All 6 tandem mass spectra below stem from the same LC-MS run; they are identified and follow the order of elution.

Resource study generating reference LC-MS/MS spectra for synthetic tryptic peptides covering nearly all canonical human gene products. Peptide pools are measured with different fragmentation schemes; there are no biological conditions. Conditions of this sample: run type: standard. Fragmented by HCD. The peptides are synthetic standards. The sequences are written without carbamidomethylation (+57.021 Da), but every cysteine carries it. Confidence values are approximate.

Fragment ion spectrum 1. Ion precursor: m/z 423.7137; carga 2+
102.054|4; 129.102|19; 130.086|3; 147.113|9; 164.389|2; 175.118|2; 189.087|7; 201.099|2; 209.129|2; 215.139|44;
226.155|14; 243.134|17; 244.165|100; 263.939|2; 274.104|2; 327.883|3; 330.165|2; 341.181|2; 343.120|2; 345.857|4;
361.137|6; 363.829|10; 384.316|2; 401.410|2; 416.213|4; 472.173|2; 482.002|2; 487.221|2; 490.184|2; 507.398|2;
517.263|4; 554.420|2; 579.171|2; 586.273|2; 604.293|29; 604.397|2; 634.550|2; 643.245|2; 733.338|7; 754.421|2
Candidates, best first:
#1 LESTGDPK (very high, 99%)
Mods: none | Precursor error: -0.3 ppm | Stretches of unproven order: G5-D6
Fragment assignments:
102.054|4 "E immonium"; 129.102|19 "y1-H2O"; 130.086|3 "y1-NH3"; 147.113|9 "y1"; 164.389|2 "?"; 175.118|2 "?"; 189.087|7 "int(ST)"; 201.099|2 "?"; 209.129|2 "?"; 215.139|44 "a2";
226.155|14 "y2-H2O"; 243.134|17 "b2"; 244.165|100 "y2"; 263.939|2 "?"; 274.104|2 "int(TGD)"; 327.883|3 "?"; 330.165|2 "b3"; 341.181|2 "y3-H2O"; 343.120|2 "?"; 345.857|4 "?";
361.137|6 "int(STGD)"; 363.829|10 "?"; 384.316|2 "?"; 401.410|2 "?"; 416.213|4 "y4"; 472.173|2 "?"; 482.002|2 "?"; 487.221|2 "?"; 490.184|2 "?"; 507.398|2 "?";
517.263|4 "y5"; 554.420|2 "?"; 579.171|2 "?"; 586.273|2 "?"; 604.293|29 "y6"; 604.397|2 "?"; 634.550|2 "?"; 643.245|2 "?"; 733.338|7 "y7"; 754.421|2 "?"

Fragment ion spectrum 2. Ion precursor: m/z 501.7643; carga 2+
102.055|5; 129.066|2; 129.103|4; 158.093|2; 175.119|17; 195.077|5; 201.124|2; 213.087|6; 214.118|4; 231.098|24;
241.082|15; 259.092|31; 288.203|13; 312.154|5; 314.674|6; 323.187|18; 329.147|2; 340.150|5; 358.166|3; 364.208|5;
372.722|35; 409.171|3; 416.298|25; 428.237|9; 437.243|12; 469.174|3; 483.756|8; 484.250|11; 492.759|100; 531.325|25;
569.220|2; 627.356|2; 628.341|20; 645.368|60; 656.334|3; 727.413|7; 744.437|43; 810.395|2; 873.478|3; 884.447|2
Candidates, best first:
#1 EEVNDKLR (very high, 99%)
Mods: none | Precursor error: -0.1 ppm | Stretches of unproven order: none
Fragment assignments:
102.055|5 "a1"; 129.066|2 "?"; 129.103|4 "?"; 158.093|2 "y1-NH3"; 175.119|17 "y1"; 195.077|5 "?"; 201.124|2 "?"; 213.087|6 "?"; 214.118|4 "int(VN)"; 231.098|24 "a2";
241.082|15 "b2-H2O"; 259.092|31 "b2"; 288.203|13 "y2"; 312.154|5 "?"; 314.674|6 "y5-NH3++"; 323.187|18 "y5++"; 329.147|2 "int(VND)"; 340.150|5 "b3-H2O"; 358.166|3 "?"; 364.208|5 "y6-NH3++";
372.722|35 "y6++"; 409.171|3 "?"; 416.298|25 "y3"; 428.237|9 "y7-H2O++"; 437.243|12 "y7++"; 469.174|3 "?"; 483.756|8 "?"; 484.250|11 "?"; 492.759|100 "p-H2O++"; 531.325|25 "y4";
569.220|2 "b5-H2O"; 627.356|2 "y5-H2O"; 628.341|20 "y5-NH3"; 645.368|60 "y5"; 656.334|3 "?"; 727.413|7 "y6-NH3"; 744.437|43 "y6"; 810.395|2 "b7-H2O"; 873.478|3 "y7"; 884.447|2 "?"

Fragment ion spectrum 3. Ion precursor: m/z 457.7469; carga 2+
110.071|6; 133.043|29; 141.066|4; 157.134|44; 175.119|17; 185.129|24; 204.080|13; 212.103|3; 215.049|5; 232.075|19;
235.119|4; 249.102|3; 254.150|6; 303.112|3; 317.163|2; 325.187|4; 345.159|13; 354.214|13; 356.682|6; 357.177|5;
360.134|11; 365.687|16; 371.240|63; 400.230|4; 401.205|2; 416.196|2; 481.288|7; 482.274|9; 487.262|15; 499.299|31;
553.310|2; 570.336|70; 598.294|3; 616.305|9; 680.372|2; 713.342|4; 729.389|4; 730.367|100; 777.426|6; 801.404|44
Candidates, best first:
#1 LACAQPVR (very high, 99%)
Mods: only the fixed ones | Precursor error: -1.2 ppm | Stretches of unproven order: P6-V7
Fragment assignments:
110.071|6 "?"; 133.043|29 "C(cam) immonium"; 141.066|4 "?"; 157.134|44 "a2"; 175.119|17 "y1"; 185.129|24 "b2"; 204.080|13 "int(AC-CO)"; 212.103|3 "?"; 215.049|5 "?"; 232.075|19 "int(AC)";
235.119|4 "?"; 249.102|3 "?"; 254.150|6 "?"; 303.112|3 "int(ACA)"; 317.163|2 "a3"; 325.187|4 "int(QPV)"; 345.159|13 "b3"; 354.214|13 "y3-NH3"; 356.682|6 "?"; 357.177|5 "y6-NH3++";
360.134|11 "int(CAQ)"; 365.687|16 "y6++"; 371.240|63 "y3"; 400.230|4 "?"; 401.205|2 "y7++"; 416.196|2 "b4"; 481.288|7 "y4-H2O"; 482.274|9 "y4-NH3"; 487.262|15 "?"; 499.299|31 "y4";
553.310|2 "y5-NH3"; 570.336|70 "y5"; 598.294|3 "?"; 616.305|9 "?"; 680.372|2 "?"; 713.342|4 "y6-NH3"; 729.389|4 "?"; 730.367|100 "y6"; 777.426|6 "?"; 801.404|44 "y7"

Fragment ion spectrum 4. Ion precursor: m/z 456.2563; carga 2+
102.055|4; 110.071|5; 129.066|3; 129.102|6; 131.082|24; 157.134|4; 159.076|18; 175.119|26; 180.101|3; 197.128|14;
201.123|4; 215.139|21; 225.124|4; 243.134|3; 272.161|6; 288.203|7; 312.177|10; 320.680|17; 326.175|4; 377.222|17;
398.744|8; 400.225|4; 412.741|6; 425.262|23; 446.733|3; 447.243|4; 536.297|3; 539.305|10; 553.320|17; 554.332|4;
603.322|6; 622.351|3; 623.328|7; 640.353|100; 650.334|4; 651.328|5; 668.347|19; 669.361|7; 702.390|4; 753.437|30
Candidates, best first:
#1 SAISQHLR (very high, 99%)
Mods: none | Precursor error: -0.5 ppm | Stretches of unproven order: none
Fragment assignments:
102.055|4 "?"; 110.071|5 "H immonium"; 129.066|3 "?"; 129.102|6 "?"; 131.082|24 "a2"; 157.134|4 "?"; 159.076|18 "b2"; 175.119|26 "y1"; 180.101|3 "?"; 197.128|14 "?";
201.123|4 "int(IS)"; 215.139|21 "?"; 225.124|4 "?"; 243.134|3 "?"; 272.161|6 "b3"; 288.203|7 "y2"; 312.177|10 "?"; 320.680|17 "y5++"; 326.175|4 "?"; 377.222|17 "y6++";
398.744|8 "?"; 400.225|4 "?"; 412.741|6 "y7++"; 425.262|23 "y3"; 446.733|3 "?"; 447.243|4 "?"; 536.297|3 "y4-NH3"; 539.305|10 "?"; 553.320|17 "y4"; 554.332|4 "?";
603.322|6 "?"; 622.351|3 "?"; 623.328|7 "y5-NH3"; 640.353|100 "y5"; 650.334|4 "?"; 651.328|5 "?"; 668.347|19 "?"; 669.361|7 "?"; 702.390|4 "?"; 753.437|30 "y6"

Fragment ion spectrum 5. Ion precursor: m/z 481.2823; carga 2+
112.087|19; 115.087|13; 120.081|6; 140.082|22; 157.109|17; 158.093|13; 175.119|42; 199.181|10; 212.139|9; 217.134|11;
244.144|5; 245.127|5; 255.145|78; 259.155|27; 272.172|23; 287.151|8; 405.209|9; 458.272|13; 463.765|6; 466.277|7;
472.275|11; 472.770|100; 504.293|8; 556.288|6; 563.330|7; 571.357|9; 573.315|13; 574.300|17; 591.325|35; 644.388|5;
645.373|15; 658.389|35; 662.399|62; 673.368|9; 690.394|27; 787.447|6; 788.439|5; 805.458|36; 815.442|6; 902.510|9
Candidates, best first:
#1 RFSLSVPR (very high, 99%)
Mods: none | Precursor error: -0.5 ppm | Stretches of unproven order: none
Fragment assignments:
112.087|19 "R-NH3 immonium"; 115.087|13 "?"; 120.081|6 "F immonium"; 140.082|22 "?"; 157.109|17 "y1-H2O"; 158.093|13 "y1-NH3"; 175.119|42 "y1"; 199.181|10 "?"; 212.139|9 "?"; 217.134|11 "?";
244.144|5 "?"; 245.127|5 "?"; 255.145|78 "y2-NH3"; 259.155|27 "?"; 272.172|23 "y2"; 287.151|8 "b2-NH3"; 405.209|9 "?"; 458.272|13 "y4"; 463.765|6 "?"; 466.277|7 "?";
472.275|11 "p-H2O++"; 472.770|100 "p-NH3++"; 504.293|8 "b4"; 556.288|6 "?"; 563.330|7 "a5"; 571.357|9 "y5"; 573.315|13 "b5-H2O"; 574.300|17 "b5-NH3"; 591.325|35 "b5"; 644.388|5 "?";
645.373|15 "?"; 658.389|35 "y6"; 662.399|62 "a6"; 673.368|9 "b6-NH3"; 690.394|27 "b6"; 787.447|6 "b7"; 788.439|5 "?"; 805.458|36 "y7"; 815.442|6 "?"; 902.510|9 "?"

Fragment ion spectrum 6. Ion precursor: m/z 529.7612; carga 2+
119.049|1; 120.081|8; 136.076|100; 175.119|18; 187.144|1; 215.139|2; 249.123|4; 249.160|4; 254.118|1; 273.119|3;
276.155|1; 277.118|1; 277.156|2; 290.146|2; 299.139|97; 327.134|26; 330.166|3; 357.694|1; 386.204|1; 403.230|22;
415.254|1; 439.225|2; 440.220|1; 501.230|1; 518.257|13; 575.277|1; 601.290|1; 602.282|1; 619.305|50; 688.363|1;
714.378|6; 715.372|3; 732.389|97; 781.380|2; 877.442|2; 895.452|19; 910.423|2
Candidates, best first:
#1 YYLTDIDR (very high, 99%)
Mods: none | Precursor error: -0.2 ppm | Stretches of unproven order: none
Fragment assignments:
119.049|1 "?"; 120.081|8 "?"; 136.076|100 "Y immonium"; 175.119|18 "y1"; 187.144|1 "int(LT-CO)"; 215.139|2 "int(LT)"; 249.123|4 "?"; 249.160|4 "int(YL-CO)"; 254.118|1 "?"; 273.119|3 "y2-NH3";
276.155|1 "?"; 277.118|1 "?"; 277.156|2 "int(YL)"; 290.146|2 "y2"; 299.139|97 "a2"; 327.134|26 "b2"; 330.166|3 "int(LTD)"; 357.694|1 "y6-H2O++"; 386.204|1 "y3-NH3"; 403.230|22 "y3";
415.254|1 "?"; 439.225|2 "y7-H2O++"; 440.220|1 "b3"; 501.230|1 "y4-NH3"; 518.257|13 "y4"; 575.277|1 "?"; 601.290|1 "y5-H2O"; 602.282|1 "y5-NH3"; 619.305|50 "y5"; 688.363|1 "?";
714.378|6 "y6-H2O"; 715.372|3 "?"; 732.389|97 "y6"; 781.380|2 "?"; 877.442|2 "y7-H2O"; 895.452|19 "y7"; 910.423|2 "?"